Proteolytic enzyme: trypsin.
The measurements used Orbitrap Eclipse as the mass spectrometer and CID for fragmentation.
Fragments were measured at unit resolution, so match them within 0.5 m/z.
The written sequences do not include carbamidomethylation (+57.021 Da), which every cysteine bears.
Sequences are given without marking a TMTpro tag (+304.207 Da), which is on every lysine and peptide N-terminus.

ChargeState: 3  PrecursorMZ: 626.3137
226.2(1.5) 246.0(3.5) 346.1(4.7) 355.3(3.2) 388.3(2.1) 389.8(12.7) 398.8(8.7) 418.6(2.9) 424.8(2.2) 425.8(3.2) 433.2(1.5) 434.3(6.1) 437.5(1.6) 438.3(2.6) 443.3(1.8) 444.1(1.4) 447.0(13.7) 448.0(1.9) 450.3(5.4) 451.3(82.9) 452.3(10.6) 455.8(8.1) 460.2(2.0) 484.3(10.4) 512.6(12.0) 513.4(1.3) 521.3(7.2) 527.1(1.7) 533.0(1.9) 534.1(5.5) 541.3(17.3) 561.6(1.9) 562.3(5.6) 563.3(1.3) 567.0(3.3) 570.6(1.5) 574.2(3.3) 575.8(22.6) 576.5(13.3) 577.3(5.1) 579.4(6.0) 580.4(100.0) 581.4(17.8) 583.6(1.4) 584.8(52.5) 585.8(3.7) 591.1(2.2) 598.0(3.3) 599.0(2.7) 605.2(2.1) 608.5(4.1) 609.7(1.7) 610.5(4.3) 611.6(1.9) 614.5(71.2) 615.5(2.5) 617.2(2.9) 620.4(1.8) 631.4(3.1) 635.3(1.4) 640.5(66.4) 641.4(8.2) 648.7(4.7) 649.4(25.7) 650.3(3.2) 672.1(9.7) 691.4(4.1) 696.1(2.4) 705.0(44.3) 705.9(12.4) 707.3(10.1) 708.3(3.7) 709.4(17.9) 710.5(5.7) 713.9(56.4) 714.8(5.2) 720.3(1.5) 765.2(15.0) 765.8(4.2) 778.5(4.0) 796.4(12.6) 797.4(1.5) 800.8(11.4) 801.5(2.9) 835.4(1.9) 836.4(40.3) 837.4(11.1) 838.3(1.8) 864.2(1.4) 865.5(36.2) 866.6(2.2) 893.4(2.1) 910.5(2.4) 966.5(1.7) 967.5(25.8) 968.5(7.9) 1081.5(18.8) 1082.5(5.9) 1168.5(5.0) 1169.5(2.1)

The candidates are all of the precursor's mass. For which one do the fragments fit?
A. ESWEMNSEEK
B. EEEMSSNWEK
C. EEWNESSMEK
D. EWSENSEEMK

Option A: ESWEMNSEEK. The b and y ions that match come to 17 for A, 8 for B, 6 for C and 8 for D.

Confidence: 0.99
Peaks accounted for: y4++ = 398.8 | y5-H2O++ = 447.0 | y1 = 451.3 | y1 M+1 = 452.3 | y5++ = 455.8 | b5++ = 484.3 | b6++ = 541.3 | y2-H2O = 562.3 | y2-H2O M+1 = 563.3 | b7-H2O++ = 575.8 | y2 = 580.4 | y2 M+1 = 581.4 | b7++ = 584.8 | b8-H2O++ = 640.5 | b8++ = 649.4 | y3-H2O = 691.4 | b9-H2O++ = 705.0 | b3 = 707.3 | b3 M+1 = 708.3 | y3 = 709.4 | y3 M+1 = 710.5 | b9++ = 713.9 | y4 = 796.4 | y4 M+1 = 797.4 | b4 = 836.4 | b4 M+1 = 837.4 | y5-NH3 = 893.4 | y5 = 910.5 | b5 = 967.5 | b5 M+1 = 968.5 | b6 = 1081.5 | b6 M+1 = 1082.5 | b7 = 1168.5 | b7 M+1 = 1169.5